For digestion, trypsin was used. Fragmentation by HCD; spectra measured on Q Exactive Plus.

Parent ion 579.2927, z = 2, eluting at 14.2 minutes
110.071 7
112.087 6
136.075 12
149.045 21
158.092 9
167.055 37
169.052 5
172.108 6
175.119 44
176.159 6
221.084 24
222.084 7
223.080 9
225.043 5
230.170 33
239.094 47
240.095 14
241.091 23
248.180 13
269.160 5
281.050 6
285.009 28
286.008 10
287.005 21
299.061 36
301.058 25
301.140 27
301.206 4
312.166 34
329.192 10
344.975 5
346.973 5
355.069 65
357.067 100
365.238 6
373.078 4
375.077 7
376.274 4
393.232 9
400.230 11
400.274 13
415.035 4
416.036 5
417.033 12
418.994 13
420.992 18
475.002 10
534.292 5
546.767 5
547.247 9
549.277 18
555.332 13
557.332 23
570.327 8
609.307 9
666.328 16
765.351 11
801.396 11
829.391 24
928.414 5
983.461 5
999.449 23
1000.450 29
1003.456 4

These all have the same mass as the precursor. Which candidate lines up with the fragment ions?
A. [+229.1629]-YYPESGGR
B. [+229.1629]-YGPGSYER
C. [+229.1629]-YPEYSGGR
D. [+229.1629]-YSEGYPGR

Answer: D

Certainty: near certain, 98%
Peak identities: 112.087: immonium R-NH3 | 136.075: immonium Y | 158.092: y(1)-NH3 | 175.119: y(1) | 230.170: tag ion | 312.166: y(3)-NH3 | 329.192: y(3) | 365.238: a(1) | 393.232: b(1) | 549.277: y(5) | 609.307: b(3) | 666.328: b(4) | 765.351: y(7) | 801.396: a(5) | 829.391: b(5) | 983.461: b(7)